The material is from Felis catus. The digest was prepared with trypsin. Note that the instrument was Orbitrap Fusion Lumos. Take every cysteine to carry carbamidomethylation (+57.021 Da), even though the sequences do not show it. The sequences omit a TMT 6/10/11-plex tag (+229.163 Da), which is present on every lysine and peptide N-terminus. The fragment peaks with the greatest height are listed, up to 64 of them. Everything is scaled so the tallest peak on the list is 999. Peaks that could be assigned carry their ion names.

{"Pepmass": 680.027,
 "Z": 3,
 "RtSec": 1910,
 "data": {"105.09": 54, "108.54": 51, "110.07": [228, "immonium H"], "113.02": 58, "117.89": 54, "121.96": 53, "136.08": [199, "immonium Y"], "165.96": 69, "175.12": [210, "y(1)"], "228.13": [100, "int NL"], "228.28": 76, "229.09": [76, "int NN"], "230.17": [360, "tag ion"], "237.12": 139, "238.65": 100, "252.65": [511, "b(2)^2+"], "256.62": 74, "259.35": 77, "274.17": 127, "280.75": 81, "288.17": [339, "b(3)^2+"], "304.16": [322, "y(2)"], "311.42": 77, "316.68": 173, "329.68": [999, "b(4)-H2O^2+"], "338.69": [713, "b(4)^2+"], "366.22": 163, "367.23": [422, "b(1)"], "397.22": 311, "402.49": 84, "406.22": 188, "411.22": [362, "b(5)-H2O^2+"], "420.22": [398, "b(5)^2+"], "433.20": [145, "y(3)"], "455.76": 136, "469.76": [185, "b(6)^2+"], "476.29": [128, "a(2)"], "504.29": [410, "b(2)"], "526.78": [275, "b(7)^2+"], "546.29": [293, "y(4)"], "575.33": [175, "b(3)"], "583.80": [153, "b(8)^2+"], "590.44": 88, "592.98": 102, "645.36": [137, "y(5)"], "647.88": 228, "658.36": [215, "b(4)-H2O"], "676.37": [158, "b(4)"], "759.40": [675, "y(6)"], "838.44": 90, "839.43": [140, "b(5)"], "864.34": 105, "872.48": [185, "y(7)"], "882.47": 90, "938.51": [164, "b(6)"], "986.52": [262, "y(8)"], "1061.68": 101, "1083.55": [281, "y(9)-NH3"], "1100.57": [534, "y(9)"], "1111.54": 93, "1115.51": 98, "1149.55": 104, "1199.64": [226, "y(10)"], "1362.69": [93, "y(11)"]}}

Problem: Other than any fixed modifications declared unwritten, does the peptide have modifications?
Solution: No.

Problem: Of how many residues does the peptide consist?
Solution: Peptide length = 15 residues.

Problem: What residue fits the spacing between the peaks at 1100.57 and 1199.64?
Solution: With a residue mass of 99.07, valine (V) matches the gap of 99.07.

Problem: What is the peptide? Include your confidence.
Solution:
1. HHATYVNNLNVLEER: 99%

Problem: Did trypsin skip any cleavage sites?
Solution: Missed cleavages: none.

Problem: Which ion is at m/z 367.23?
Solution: At m/z 367.23 the ion is b(1), which denotes the first residue (H), charge 1+.